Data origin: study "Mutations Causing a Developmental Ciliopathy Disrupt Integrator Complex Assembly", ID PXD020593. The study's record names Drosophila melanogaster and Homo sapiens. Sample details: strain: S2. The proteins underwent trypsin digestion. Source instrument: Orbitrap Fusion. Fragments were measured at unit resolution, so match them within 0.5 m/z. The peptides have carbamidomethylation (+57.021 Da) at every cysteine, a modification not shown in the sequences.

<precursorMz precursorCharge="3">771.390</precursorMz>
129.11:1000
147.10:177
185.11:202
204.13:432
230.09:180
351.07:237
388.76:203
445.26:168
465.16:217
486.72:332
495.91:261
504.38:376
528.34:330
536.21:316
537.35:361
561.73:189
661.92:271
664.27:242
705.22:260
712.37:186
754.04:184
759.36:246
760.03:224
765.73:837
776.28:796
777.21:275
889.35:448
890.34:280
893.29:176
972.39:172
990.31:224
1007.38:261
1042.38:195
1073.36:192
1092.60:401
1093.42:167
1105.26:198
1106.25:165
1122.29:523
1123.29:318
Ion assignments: y1 = 147.10, y2 = 204.13, y3 = 351.07, y4 = 465.16, y5 = 536.21, y6 = 664.27, y8 = 893.29, y9 = 1007.38, y9 2+ = 504.38, y10 = 1122.29, y10 2+ = 561.73, y12 2+ = 661.92, y13 2+ = 712.37, y19 2+ = 1042.38, y20 2+ = 1092.60, b2 = 230.09, b6 = 705.22, b7 = 776.28, b7 2+ = 388.76, b8 = 889.35, b8 2+ = 445.26, b9 2+ = 495.91, b10-H2O 2+ = 537.35, b9-H2O or b18-H2O 2+ = 972.39, y9-NH3 or b9 = 990.31, b7 isotope = 777.21, b8 isotope = 890.34, y10 isotope = 1123.29
Proposed sequence: KTCTTLALTTVDNNDKANFGK
Match confidence: 99%
PTMs: only the fixed ones; Elemental formula: C97H162N28O35S; Cleavages seen: 15 of 20; Protein match: Large ribosomal subunit protein eL8 (RpL7A, P46223); Location: 202-222; Measured neutral mass: 2311.148 Da